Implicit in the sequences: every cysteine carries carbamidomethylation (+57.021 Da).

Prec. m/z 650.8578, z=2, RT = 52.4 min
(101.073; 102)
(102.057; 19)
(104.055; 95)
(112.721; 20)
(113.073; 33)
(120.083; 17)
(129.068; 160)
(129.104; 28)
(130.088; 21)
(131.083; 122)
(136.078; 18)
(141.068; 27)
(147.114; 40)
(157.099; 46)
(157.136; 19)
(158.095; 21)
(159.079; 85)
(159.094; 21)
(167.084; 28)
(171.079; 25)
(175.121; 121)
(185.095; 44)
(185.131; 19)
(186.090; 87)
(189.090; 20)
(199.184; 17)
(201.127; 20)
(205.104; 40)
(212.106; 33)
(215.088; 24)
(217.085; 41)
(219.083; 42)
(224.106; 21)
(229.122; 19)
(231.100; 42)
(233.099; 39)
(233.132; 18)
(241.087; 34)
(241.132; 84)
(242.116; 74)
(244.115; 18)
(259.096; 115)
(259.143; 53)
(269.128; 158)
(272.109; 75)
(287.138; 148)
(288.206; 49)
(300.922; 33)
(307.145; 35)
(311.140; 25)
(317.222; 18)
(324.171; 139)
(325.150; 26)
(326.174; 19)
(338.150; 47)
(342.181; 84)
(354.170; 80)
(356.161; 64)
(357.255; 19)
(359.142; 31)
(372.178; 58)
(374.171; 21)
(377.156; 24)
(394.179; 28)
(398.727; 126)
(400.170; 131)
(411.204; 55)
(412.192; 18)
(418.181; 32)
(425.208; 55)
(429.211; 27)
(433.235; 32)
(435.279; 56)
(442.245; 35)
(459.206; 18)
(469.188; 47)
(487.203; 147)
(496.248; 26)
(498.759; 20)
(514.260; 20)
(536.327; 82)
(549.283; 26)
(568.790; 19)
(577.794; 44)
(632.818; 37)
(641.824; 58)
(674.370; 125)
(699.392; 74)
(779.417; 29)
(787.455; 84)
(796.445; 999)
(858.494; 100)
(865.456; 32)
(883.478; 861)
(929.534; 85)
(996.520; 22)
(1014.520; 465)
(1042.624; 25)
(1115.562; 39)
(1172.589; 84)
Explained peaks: [(147.114, "y1+ +K"), (317.222, "y3+ +AV"), (674.370, "y6+ +GNW"), (787.455, "y7+ +I"), (858.494, "y8+ +A"), (929.534, "y9+ +A"), (1042.624, "y10+ +L"), (259.096, "b2+ +EE"), (372.178, "b3+ +L"), (514.260, "b5+ +AA"), (129.104, "y1-H2O+"), (130.088, "y1-NH3+"), (241.087, "b2-H2O+"), (354.170, "b3-H2O+"), (425.208, "b4-H2O+"), (496.248, "b5-H2O+"), (102.057, "a1+"), (231.100, "a2+"), (159.094, "immonium W")]
Proposed peptides:
1) EELAAIGNWAVK, strong
Error: +14.4 ppm | Cleavages seen: 7 of 11 | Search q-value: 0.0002 | Residues the ladder does not order: G7-W9, A10-V11
Probable co-eluting peptide: GAGTMSPYTFLR [z=2] - b2+ 129.068, y1+ 175.121, b3+ 186.090, b4+ 287.138, y2+ 288.206, b5+ 418.181, y3+ 435.279, y4+ 536.327, y5+ 699.392, y6+ 796.445, y7+ 883.478, y8+ 1014.520, y9+ 1115.562, y10+ 1172.589

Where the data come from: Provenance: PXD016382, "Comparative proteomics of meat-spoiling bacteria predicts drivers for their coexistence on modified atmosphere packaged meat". The sample: material: bacterial cells; medium: meat simulation medium; time: exponential growth phase. The digest was prepared with trypsin. The peptide ions were fragmented by HCD; the mass spectrometer was Q Exactive HF-X.